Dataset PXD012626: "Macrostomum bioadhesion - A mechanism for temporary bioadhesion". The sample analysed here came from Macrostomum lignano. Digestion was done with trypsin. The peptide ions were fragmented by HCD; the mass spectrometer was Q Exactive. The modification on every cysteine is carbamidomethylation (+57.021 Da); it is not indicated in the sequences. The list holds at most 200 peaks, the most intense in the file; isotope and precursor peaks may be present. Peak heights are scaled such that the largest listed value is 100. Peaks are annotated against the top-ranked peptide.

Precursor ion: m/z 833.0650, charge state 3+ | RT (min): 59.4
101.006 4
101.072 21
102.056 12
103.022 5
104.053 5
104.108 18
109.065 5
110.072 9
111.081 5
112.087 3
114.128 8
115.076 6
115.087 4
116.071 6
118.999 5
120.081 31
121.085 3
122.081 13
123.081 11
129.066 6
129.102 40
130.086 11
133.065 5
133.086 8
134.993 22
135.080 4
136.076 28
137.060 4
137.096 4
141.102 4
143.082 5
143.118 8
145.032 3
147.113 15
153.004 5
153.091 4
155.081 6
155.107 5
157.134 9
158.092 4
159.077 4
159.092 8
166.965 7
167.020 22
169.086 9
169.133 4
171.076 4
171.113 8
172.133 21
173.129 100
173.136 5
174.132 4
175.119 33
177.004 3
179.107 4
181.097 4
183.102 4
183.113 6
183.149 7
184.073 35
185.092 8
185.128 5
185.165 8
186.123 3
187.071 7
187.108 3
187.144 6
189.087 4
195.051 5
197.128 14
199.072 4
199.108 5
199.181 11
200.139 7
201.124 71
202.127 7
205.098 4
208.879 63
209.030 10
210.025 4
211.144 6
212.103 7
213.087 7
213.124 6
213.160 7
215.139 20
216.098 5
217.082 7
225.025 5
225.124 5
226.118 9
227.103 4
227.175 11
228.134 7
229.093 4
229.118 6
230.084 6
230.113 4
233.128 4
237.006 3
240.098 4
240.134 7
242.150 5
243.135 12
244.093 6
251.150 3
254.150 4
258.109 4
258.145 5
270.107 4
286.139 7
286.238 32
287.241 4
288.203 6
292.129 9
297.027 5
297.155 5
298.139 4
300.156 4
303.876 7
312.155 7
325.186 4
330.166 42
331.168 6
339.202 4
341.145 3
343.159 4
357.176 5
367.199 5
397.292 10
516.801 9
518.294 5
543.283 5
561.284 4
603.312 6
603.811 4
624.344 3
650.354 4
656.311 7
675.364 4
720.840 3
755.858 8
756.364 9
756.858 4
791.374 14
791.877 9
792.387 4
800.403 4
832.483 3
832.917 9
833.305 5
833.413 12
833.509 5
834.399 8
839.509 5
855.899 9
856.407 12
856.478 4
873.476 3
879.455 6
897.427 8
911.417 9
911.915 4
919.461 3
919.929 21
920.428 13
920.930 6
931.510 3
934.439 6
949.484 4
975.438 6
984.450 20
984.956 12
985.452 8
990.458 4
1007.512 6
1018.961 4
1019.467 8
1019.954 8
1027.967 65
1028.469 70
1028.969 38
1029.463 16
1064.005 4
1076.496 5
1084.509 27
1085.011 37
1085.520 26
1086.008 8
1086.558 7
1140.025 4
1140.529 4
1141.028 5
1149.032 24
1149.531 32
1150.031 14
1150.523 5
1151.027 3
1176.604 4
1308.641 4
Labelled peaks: 175.12 y1 | 288.20 y2 | 518.29 y4 | 897.43 y7 | 656.31 y10++ | 755.86 y12++ | 791.37 y13++ | 855.90 y14++ | 919.93 y15++ | 984.45 y16++ | 1027.97 y17++ | 1084.51 y18++ | 1149.03 y19++ | 201.12 b2 | 330.17 b3 | 158.09 y1-NH3 | 186.12 y3-H2O++ | 911.42 y15-NH3++ | 975.44 y16-H2O++ | 1018.96 y17-H2O++ | 1140.03 y19-H2O++ | 183.11 b2-H2O | 312.16 b3-H2O | 173.13 a2 | 101.07 Imm-Q | 102.06 Imm-E | 112.09 Imm-R-NH3 | 136.08 Imm-Y | 174.13 a2 13C | 202.13 b2 13C | 331.17 b3 13C | 756.36 y12++ 13C | 791.88 y13++ 13C | 856.41 y14++ 13C | 911.92 y15-NH3++ 13C | 920.43 y15++ 13C | 920.93 y15++ 13C2 | 984.96 y16++ 13C | 985.45 y16++ 13C2 | 1019.47 y17-H2O++ 13C | 1028.47 y17++ 13C | 1028.97 y17++ 13C2 | 1029.46 y17++ 13C3 | 1085.01 y18++ 13C | 1085.52 y18++ 13C2 | 1140.53 y19-H2O++ 13C | 1141.03 y19-H2O++ 13C2 | 1149.53 y19++ 13C | 1150.03 y19++ 13C2 | 1150.52 y19++ 13C3
ID: SLEISEQEAAQREESYEETIR - very high, 99%
Chemical formula: C103H165N29O43; Precursor error: +4.6 ppm; Share of listed intensity explained: 45%; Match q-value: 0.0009; Stretches of unproven order: S1-L2, A10-Q11, R12-E14, S15-E17, E18-T19